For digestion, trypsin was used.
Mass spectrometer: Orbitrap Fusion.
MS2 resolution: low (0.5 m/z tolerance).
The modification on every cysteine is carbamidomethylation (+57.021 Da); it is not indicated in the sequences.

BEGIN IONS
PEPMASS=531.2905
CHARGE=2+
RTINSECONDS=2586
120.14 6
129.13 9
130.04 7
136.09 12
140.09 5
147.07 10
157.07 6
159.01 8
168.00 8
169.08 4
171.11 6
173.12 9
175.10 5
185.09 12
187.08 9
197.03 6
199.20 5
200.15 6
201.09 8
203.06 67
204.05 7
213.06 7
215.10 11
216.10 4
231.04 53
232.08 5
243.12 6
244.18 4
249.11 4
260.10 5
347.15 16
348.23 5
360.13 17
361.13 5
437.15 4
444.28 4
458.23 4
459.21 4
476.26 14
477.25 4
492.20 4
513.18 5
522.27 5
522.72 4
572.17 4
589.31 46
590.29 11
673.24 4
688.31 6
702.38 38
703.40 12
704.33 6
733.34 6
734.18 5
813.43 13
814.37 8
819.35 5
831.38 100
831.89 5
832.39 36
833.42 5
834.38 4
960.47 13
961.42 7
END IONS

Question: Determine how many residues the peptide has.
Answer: Its length is 9 residues.

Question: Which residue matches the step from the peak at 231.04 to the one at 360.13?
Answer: The interval measures 129.09 and matches glutamate (E), residue mass 129.04.

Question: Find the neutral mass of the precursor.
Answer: From (m/z − 1.00728) × 2 we get 1060.566 Da.

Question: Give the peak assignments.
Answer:
147.07	y1
260.10	y2
347.15	y3
476.26	y4
589.31	y5
702.38	y6
831.38	y7
960.47	y8
231.04	b2
360.13	b3
129.13	y1-H2O
243.12	y2-NH3
458.23	y4-H2O
459.21	y4-NH3
813.43	y7-H2O
213.06	b2-H2O
203.06	a2
522.27	prec-H2O^2
361.13	b3 iso1
477.25	y4 iso1
590.29	y5 iso1
703.40	y6 iso1
961.42	y8 iso1

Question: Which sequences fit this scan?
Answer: TEEILESLK [confident, 99%]

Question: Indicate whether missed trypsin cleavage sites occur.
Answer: No missed cleavages.

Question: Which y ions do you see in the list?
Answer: y1, y2, y3, y4, y5, y6, y7 and y8.